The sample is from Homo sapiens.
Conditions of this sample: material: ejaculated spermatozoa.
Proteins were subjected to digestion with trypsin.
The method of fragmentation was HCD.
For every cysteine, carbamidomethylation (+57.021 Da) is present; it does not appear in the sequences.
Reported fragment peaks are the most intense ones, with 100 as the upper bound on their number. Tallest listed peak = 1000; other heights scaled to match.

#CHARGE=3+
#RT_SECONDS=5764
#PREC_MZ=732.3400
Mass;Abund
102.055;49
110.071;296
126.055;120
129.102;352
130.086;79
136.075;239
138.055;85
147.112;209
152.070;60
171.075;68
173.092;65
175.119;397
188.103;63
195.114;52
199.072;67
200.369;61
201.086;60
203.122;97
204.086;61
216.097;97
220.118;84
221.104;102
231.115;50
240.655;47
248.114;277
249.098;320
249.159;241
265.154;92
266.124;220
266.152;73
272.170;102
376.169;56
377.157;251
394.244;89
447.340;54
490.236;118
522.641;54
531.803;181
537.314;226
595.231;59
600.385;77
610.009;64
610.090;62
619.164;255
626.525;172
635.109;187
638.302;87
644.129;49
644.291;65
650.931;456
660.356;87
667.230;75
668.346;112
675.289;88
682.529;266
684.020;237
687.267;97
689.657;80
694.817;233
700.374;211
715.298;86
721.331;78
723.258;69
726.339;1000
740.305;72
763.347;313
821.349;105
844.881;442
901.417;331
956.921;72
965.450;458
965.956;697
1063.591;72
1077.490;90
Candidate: QHQLYHCQRDEYPPPAR [90%]
Chemical formula: C95H139N31O28S
Theoretical neutral mass: 2194.0127 Da
Precursor mass error: -6.6 ppm
Cleavages seen: 9 of 16
Taxon: Homo sapiens
Order taken from the database: C7-E11, P13-A16
Ion assignments: 726.339 precursor-H2O+++, 965.956 y15++ isotope, 965.450 y15++, 844.881 y13++, 175.119 y1, 901.417 y14++, 249.098 b2-NH3, 763.347 y12++, 110.071 Imm-H, 248.114 b2-H2O, 377.157 b3-NH3, 136.075 Imm-Y, 694.817 y11++, 537.314 y5, 266.124 b2, 700.374 y6, 490.236 b4-NH3, 821.349 b12-NH3++, 675.289 b10-NH3++, 689.657 y16+++, 376.169 b3-H2O, 102.055 Imm-E